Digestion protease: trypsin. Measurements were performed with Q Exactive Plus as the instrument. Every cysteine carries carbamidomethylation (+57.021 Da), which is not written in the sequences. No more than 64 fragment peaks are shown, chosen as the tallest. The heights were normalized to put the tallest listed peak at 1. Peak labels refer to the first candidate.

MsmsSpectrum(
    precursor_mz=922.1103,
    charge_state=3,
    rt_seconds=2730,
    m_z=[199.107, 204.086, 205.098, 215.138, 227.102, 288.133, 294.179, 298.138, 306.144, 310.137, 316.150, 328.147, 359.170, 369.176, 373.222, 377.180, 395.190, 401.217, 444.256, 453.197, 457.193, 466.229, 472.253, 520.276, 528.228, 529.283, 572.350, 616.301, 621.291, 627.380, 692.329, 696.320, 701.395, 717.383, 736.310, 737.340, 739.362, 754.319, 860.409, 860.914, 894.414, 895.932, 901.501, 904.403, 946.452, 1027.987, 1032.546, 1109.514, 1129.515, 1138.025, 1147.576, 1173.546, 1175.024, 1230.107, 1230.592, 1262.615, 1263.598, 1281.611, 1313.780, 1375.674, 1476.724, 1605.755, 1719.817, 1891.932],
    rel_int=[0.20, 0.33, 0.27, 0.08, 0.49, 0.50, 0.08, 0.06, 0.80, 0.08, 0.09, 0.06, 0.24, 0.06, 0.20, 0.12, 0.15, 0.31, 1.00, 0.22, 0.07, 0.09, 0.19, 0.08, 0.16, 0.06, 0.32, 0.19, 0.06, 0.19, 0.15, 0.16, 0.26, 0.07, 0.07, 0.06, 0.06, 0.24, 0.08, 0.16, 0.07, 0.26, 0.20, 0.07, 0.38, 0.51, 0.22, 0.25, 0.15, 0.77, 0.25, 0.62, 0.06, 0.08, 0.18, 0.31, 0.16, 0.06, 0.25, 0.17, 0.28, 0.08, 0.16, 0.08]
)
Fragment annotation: none made
Possible identities: not identified
Observed mass: 2763.309 Da